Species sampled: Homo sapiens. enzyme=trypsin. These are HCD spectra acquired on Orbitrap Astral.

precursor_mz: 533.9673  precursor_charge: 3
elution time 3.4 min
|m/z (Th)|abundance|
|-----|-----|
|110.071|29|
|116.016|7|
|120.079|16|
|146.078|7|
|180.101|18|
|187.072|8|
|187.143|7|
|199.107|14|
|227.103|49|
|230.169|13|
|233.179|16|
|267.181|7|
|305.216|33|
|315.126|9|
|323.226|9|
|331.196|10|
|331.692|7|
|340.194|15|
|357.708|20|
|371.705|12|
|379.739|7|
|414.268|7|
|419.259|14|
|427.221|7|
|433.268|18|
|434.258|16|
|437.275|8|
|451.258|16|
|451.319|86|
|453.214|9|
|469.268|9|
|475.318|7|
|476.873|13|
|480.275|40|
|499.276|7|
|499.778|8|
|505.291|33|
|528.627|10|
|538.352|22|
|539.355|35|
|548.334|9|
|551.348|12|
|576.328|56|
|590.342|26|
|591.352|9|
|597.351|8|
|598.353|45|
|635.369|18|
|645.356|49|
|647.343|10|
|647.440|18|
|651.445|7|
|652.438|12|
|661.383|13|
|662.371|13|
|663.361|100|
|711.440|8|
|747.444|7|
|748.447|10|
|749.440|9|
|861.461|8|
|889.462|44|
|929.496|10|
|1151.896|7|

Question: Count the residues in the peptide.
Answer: 9 amino acid residues.

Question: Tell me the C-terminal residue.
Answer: Lysine, written K.

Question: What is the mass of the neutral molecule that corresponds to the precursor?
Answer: By the relation M = (m/z − 1.00728) × 3, M is 1598.880 Da.

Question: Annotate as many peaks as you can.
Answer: 663.361 b4, 451.319 y1, 576.328 b3, 645.356 b4-H2O, 598.353 y2, 889.462 b6, 505.291 b2, 635.369 a4, 647.440 y3-CH4SO, 434.258 b1, 548.334 a3, 469.268 y5++, 711.440 y3, 861.461 a6

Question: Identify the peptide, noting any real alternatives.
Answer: (tmtpro)-EAASPELM(ox)K(tmtpro) [99%]